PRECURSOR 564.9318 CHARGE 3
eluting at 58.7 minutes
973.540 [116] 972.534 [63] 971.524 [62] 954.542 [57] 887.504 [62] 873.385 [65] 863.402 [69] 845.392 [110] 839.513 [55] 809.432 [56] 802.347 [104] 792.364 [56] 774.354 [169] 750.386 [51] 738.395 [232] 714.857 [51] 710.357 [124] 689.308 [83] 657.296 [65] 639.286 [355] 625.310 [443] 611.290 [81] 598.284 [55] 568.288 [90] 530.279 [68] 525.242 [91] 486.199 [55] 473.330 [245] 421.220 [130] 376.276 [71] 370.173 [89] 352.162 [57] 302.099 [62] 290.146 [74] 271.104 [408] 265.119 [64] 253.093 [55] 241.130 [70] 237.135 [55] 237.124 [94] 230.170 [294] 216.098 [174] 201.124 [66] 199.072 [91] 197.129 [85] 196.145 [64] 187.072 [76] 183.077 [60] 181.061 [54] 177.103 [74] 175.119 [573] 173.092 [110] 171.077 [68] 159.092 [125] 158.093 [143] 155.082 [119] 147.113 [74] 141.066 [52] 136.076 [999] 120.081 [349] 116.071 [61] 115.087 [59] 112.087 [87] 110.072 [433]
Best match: EAADRNYALGFYM[+15.9949]R (prob. 55%); alternatively none of these (prob. 45%)
Observed mass: 1691.774 Da
Annotation: Y immonium 136.08, y1 175.12, y5-CH4SO 625.31, b6-H2O 639.29, F immonium 120.08, y6-CH4SO 738.40, y1-NH3 158.09, y3-CH4SO 421.22, a2 173.09, b7-H2O 802.35, b5-H2O 525.24, y4-CH4SO 568.29, R-NH3 immonium 112.09, y5 689.31, b8-H2O 873.39, b6 657.30, b2-H2O 183.08, y7-CH4SO 809.43

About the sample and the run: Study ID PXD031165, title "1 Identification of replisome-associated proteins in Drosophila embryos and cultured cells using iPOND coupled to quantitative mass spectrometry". The sample was sourced from Drosophila melanogaster. Recorded for this sample: extract: iPOND streptavidin pull-down of EdU-labelled nascent chromatin; multiplexed conditions: EdU pulse and thymidine chase replicates. Protease: trypsin. Fragmentation was carried out by HCD.